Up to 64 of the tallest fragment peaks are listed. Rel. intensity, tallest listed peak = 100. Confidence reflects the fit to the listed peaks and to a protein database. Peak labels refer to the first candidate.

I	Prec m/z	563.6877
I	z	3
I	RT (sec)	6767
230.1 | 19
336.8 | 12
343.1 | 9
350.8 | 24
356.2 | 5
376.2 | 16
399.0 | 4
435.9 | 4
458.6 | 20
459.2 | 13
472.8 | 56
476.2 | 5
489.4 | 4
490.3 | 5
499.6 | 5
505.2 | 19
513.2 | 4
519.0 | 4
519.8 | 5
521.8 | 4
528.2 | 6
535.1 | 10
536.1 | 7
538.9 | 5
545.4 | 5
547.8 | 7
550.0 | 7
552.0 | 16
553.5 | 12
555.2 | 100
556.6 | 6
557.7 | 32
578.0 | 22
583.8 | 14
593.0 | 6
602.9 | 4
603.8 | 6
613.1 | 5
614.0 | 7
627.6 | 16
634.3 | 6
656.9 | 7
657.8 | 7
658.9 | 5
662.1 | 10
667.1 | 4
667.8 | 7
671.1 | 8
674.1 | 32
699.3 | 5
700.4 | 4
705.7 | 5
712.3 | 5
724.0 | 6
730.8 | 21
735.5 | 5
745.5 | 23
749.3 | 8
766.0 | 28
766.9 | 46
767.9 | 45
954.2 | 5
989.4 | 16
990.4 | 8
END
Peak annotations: 472.8 -> b4++ | 674.1 -> y10++ | 557.7 -> prec-H2O+++ | 350.8 -> b2++ | 745.5 -> y7 | 578.0 -> b6++ | 627.6 -> b7++ | 989.4 -> y9 | 535.1 -> y5 | 662.1 -> b8-H2O++ | 343.1 -> b1 | 671.1 -> b8++ | 990.4 -> y9 isotope
Plausible peptides:
  (+229.16)-IK(+229.16)PFPLVSSSR	0.98
Modified residues: a TMT 6/10/11-plex tag on the N-terminus and a TMT 6/10/11-plex tag on K2; Formula: C73[13C]8H135N17[15N]2O19; Precursor mass error: +1.3 ppm; Intensity explained: 32%; Precursor neutral mass: 1688.041 Da

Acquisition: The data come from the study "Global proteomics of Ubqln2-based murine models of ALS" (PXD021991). Species listed for the study: Homo sapiens and Mus musculus. Conditions of this sample: material: hippocampus; tmt channels: Ubqln2 knockout and wild type littermates mixed; method: TMT10-plex SPS-MS3, Orbitrap Fusion; fraction: 4. Digested with trypsin. Fragment ions were generated by CID. Fragment tolerance: 0.5 m/z.